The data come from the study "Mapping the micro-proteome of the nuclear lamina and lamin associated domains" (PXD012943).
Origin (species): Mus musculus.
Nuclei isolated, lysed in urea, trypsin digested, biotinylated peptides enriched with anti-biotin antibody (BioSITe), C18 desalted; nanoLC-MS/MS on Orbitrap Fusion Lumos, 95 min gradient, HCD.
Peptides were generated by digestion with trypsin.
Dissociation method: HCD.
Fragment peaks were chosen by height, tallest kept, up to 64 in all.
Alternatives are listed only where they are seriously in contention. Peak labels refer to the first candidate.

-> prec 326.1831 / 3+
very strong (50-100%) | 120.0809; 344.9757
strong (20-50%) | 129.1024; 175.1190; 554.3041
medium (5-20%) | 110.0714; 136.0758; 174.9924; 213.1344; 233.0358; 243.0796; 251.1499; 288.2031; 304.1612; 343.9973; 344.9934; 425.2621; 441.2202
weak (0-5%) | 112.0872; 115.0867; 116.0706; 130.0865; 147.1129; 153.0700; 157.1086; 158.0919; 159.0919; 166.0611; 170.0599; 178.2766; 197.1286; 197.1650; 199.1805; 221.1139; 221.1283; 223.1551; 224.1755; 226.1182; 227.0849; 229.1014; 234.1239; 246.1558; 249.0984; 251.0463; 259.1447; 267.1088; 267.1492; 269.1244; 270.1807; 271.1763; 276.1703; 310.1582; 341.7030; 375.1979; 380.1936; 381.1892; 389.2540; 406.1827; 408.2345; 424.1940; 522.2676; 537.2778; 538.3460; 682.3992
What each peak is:
175.1190,y1
304.1612,y2
441.2202,y3
221.1139,y3++
554.3041,y4
682.3992,y5
341.7030,y5++
157.1086,y1-H2O
158.0919,y1-NH3
424.1940,y3-NH3
537.2778,y4-NH3
267.1492,a2
223.1551,int. LH-CO
249.0984,int. HE-H2O
251.1499,int. LH
267.1088,int. HE
276.1703,int. FK
380.1936,int. LHE
389.2540,int. FKL
110.0714,imm(H)
112.0872,imm(R-NH3)
120.0809,imm(F)
Best hit: FFKLHER
Confidence in the match: 0.99
Modifications: none
Calculated monoisotopic mass: 975.5290 Da
Protein's organism: Mus musculus
Order taken from the database: none